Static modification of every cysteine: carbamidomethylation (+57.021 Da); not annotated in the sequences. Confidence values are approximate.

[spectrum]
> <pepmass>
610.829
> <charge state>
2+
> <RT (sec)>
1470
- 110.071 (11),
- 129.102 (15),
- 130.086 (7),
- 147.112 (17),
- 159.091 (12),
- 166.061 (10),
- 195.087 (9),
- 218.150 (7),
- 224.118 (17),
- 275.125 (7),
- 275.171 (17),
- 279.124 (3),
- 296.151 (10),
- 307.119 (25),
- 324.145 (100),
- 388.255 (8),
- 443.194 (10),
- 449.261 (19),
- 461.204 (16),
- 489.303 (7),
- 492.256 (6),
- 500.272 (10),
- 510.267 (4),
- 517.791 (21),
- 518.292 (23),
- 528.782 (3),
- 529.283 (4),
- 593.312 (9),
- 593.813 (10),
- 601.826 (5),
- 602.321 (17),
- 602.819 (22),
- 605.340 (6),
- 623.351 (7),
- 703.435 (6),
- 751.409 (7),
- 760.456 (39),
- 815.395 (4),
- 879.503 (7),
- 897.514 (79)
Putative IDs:
  WHHGTLTIGAK - 99%
Calculated mass: 1219.6462 Da
Bonds covered: 9 of 10
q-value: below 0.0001
Observed mass: 1219.643 Da
Stretches of unproven order: T5-L6
Labelled peaks: 324.145 = b2+, 897.514 = y9+, 760.456 = y8+, 518.292 = y10++ isotope, 602.819 = prec-NH3++ isotope, 517.791 = y10++, 449.261 = y9++, 275.171 = y3+, 602.321 = prec-NH3++, 147.112 = y1+, 461.204 = b3+, 129.102 = y1-H2O+, 159.091 = W immonium, 110.071 = H immonium, 296.151 = a2+, 443.194 = b3-H2O+, 195.087 = int HG, 388.255 = y4+, 275.125 = int HH, 879.503 = y9-H2O+, 130.086 = y1-NH3+, 218.150 = y2+, 489.303 = y5+, 703.435 = y7+, 601.826 = prec-H2O++, 815.395 = b7-H2O+

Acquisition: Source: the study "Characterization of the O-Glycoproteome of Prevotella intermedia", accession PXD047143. The sample originates from Prevotella intermedia ATCC 25611 = DSM 20706. Recorded for this sample: strain: ATCC 25611. The sample was digested using trypsin. MS instrument: Orbitrap Fusion Lumos.